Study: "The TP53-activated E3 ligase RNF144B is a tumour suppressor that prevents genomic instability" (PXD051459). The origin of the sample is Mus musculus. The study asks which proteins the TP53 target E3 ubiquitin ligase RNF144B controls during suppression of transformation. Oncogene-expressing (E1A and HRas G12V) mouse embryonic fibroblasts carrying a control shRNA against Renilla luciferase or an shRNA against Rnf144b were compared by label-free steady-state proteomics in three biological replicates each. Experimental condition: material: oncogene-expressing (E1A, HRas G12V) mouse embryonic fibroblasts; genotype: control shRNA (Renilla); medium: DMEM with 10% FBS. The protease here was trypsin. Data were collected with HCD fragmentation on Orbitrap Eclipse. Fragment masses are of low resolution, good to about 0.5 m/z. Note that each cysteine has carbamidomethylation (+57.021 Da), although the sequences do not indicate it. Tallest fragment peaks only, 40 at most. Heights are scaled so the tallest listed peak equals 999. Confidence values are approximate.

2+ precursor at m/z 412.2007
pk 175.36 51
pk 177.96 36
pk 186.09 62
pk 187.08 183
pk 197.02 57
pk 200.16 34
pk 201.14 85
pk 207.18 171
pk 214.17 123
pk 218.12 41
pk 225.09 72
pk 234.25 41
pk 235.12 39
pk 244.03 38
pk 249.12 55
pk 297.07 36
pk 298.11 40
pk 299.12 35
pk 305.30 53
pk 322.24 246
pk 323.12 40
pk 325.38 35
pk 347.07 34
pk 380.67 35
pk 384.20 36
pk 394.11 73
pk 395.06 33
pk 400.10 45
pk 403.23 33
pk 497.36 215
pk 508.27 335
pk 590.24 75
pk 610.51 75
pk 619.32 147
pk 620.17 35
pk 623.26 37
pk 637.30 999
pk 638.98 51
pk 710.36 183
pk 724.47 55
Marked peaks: [(322.24, "y2"), (508.27, "y4"), (637.30, "y5"), (187.08, "b2"), (619.32, "y5-H2O"), (298.11, "b3-H2O"), (403.23, "p-H2O++"), (620.17, "y5-H2O isotope")]
Candidate: SVEGEFR (very likely, 95%)
Mods: none | Precursor mass error: -0.4 ppm | Bonds covered: 3 of 6 | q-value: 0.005 | Source protein: 28S rRNA (uridine-N(3))-methyltransferase (Spout1, Q3UHX9) | Location: 125-131 | Observed mass: 822.387 Da | Residues the ladder does not order: S1-V2, G4-E5, F6-R7